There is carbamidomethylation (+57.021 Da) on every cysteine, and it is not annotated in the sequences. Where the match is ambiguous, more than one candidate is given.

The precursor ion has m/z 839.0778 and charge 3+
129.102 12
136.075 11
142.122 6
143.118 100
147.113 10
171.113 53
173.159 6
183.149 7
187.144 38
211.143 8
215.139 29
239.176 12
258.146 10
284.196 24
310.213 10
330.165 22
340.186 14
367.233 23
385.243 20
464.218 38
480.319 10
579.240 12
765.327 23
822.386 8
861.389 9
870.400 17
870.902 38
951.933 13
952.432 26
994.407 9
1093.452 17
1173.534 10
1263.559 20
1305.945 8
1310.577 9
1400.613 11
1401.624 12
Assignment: GILTLDYPIEHGIVNDWDGMEK, very high, 99%
Mods: none
Molecular formula: C113H171N27O36S
Monoisotopic mass: 2514.2101 Da
Explained intensity: 85%
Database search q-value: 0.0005
Protein match: Actin-2 (H312_02253, A0A059F032)
Residues the ladder does not order: G1-I2, L5-D6, P8-E10, G12-I13, N15-D16, G19-E21
Peak labels: 147.113 -> y1, 464.218 -> y4, 579.240 -> y5, 765.327 -> y6, 994.407 -> y8, 1093.452 -> y9, 1263.559 -> y11, 1400.613 -> y12, 870.400 -> y15++, 951.933 -> y16++, 171.113 -> b2, 284.196 -> b3, 385.243 -> b4, 129.102 -> y1-H2O, 258.146 -> y2-H2O, 861.389 -> y15-H2O++, 367.233 -> b4-H2O, 480.319 -> b5-H2O, 143.118 -> a2, 183.149 -> int. PI-CO, 187.144 -> int. LT-CO, 211.143 -> int. PI, 215.139 -> int. LT, 330.165 -> int. TLD, 340.186 -> int. PIE, 136.075 -> imm Y, 952.432 -> y16++ iso1, 1401.624 -> y12 iso1

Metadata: Source organism: Anncaliia algerae. The study sought new polar tube proteins of the microsporidian Anncaliia algerae. Polar tubes were purified from germinated spores, and their proteins were extracted in three ways (total extract, SDS extract, and sequential SDS then DTT extract) and identified by LC-MS/MS. Sample conditions: material: purified polar tubes from germinated spores; extract: sequential extract: 2.5% SDS, then 2.5% SDS with 100 mM DTT. Proteolytic enzyme: trypsin. Instrument: Q Exactive HF; fragmentation: HCD.